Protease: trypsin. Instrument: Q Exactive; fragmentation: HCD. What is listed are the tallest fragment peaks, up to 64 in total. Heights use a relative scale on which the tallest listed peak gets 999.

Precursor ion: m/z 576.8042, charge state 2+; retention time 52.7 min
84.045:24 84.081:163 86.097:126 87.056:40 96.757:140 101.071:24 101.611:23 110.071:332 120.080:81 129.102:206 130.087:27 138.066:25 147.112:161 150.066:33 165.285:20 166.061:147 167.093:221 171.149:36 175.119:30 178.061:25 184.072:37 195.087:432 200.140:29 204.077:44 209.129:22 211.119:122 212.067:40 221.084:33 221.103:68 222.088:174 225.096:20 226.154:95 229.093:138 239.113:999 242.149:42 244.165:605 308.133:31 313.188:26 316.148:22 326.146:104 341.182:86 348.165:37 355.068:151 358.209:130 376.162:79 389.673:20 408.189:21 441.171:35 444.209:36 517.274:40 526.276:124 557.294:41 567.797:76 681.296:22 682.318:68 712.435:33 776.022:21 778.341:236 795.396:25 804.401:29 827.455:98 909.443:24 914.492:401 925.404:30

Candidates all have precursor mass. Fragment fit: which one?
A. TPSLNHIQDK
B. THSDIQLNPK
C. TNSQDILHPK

Answer: B

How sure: 99%
Fragment annotation:
y1: 147.112
y2: 244.165
y3: 358.209
y6: 712.435
y7: 827.455
y8: 914.492
y9++: 526.276
b2: 239.113
b3: 326.146
b4: 441.171
b6: 682.318
b7: 795.396
b8: 909.443
y1-H2O: 129.102
y1-NH3: 130.087
y2-H2O: 226.154
y3-NH3: 341.182
y9-H2O++: 517.274
b2-H2O: 221.103
b3-H2O: 308.133
a2: 211.119
prec-H2O++: 567.797
HS internal: 225.096
IQ internal: 242.149
SDI internal: 316.148
SDIQ internal: 444.209
Q-NH3 immonium: 84.045
K-NH3 immonium: 84.081
L/I immonium: 86.097
N immonium: 87.056
Q immonium: 101.071
H immonium: 110.071
Likely co-fragmented peptide: NNFPASDTC[+57.0215]K, charge 2, m/z 577.25; its peaks: b2 229.093, b3 376.162, y3 408.189, y7 778.341, y8 925.404